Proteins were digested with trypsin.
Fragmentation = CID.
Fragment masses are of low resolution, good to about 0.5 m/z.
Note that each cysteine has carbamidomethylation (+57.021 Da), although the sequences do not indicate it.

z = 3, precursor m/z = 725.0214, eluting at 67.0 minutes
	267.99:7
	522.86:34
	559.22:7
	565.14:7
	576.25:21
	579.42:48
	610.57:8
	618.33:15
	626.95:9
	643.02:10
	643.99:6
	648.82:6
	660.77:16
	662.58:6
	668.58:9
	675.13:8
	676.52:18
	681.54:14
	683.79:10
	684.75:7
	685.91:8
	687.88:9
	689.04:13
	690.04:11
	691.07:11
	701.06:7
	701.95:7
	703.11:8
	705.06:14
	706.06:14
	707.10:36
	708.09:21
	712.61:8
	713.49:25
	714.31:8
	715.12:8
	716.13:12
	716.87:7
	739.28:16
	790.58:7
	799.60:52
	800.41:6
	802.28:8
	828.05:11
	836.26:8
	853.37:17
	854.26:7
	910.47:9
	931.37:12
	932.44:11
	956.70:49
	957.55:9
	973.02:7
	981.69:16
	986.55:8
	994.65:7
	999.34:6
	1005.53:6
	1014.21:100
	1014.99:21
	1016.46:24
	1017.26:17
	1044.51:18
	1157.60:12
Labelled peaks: 576.25 (y5), 739.28 (y6 +Y), 853.37 (y7 +N), 1016.46 (y8 +Y), 565.14 (y9++ +I), 981.69 (y17++), 802.28 (b8), 931.37 (b9 +E), 1044.51 (b10 +I), 522.86 (b10++), 1157.60 (b11 +I), 579.42 (b11++), 660.77 (b12++ +Y), 799.60 (b14++ +NY), 828.05 (b15++ +G), 956.70 (b17++ +KE), 1014.21 (b18++ +D), 559.22 (y5-NH3), 999.34 (y8-NH3), 854.26 (y7 13C)
Candidate: NPPPPEGIEIIYNYGKEDQ
Confidence in the match: 99%
Other candidates: none found
PTMs: none; Elemental formula: C98H145N23O33; Error: +2.2 ppm; Share of listed intensity explained: 50%; Backbone bonds with an ion: 11 of 18; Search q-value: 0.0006; Measured neutral mass: 2172.042 Da